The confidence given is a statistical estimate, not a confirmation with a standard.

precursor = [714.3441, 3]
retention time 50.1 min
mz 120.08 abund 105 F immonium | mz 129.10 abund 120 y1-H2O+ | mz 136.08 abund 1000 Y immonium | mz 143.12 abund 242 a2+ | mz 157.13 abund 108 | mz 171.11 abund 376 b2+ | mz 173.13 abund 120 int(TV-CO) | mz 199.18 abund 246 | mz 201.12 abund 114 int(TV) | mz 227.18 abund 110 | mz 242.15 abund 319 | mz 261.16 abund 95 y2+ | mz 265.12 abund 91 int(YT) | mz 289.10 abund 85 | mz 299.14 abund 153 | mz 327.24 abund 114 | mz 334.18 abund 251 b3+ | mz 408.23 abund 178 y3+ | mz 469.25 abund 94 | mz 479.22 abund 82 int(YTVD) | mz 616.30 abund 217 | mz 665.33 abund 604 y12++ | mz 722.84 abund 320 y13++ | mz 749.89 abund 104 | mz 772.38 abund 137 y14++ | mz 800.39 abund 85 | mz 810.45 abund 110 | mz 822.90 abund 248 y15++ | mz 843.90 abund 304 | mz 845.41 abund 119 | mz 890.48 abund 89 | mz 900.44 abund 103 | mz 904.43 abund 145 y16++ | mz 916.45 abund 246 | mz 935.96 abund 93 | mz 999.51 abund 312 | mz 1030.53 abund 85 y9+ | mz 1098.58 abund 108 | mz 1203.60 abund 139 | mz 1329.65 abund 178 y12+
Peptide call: LGYYTVDPDSSEGHLVFNK, 99%
Modified residues: none | Theoretical neutral mass: 2140.0113 Da | Cleavages seen: 9 of 18 | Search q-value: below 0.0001 | Neutral mass: 2140.010 Da | Order taken from the database: L1-G2, P8-S10, S11-V16, N18-K19

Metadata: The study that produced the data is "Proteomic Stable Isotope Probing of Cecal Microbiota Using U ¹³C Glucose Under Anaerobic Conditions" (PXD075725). Recorded for this sample: organism: mouse cecal microbiota; treatment: 100% U-13C glucose labelling; medium: deoxygenated M9 medium with 0.3 g/L sodium thioglycolate; setting: anaerobic incubation. The protein sample was treated with trypsin for digestion. Instrument used: Orbitrap Fusion Lumos. Fragmentation used: HCD.